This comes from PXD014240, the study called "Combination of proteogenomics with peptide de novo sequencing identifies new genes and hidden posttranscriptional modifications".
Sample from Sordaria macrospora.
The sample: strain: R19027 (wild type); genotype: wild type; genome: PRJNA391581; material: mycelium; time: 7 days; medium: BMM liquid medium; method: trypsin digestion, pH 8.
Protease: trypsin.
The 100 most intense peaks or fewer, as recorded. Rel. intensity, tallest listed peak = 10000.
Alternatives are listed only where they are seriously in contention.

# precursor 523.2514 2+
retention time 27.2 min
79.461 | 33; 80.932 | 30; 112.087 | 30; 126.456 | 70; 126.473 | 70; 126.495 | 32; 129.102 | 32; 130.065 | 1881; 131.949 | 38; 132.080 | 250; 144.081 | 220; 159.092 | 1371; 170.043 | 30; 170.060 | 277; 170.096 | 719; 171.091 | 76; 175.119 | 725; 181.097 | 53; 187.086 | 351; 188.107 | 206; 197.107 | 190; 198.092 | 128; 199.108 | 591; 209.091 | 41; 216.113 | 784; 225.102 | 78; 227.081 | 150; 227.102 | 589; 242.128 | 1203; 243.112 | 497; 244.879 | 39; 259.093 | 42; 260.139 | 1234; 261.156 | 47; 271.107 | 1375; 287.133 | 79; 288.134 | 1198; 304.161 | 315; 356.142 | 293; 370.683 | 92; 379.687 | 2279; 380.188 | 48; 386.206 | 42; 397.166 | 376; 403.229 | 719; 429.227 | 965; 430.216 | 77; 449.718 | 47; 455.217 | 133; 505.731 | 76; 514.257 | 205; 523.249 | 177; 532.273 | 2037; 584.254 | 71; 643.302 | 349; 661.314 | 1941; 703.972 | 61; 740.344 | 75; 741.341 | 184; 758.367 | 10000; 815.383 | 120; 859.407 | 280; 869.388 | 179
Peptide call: WTPEEVER
Est. probability: 0.99
Competing matches: nothing close
Theoretical neutral mass: 1044.4876 Da
Mass error: +0.6 ppm
Bonds covered: 7 of 7
Source protein: DUF6987 domain-containing protein (SMACR_01815, A0A8S9A5T4)
Organism: Sordaria macrospora
Matched peaks: y_6 (758.367), y_6 2+ (379.687), y_4 (532.273), y_5 (661.314), Imm-W (159.092), a_2 (260.139), b_2 (288.134), y_1 (175.119), y_3 (403.229), int(TP) (199.108), int(PE) (227.102), y_5-H2O (643.302), y_2 (304.161), int(PEE) (356.142), y_7 (859.407), y_4-H2O (514.257), y_6-NH3 (741.341), precursor 2+ (523.249), y_6-H2O 2+ (370.683), y_2-NH3 (287.133), int(PEEVE) (584.254), int(TP-H2O) (181.097), y_6 2+ iso1 (380.188), int(EE) (259.093), y_3-NH3 (386.206), int(PE-H2O) (209.091), Imm-R-NH3 (112.087)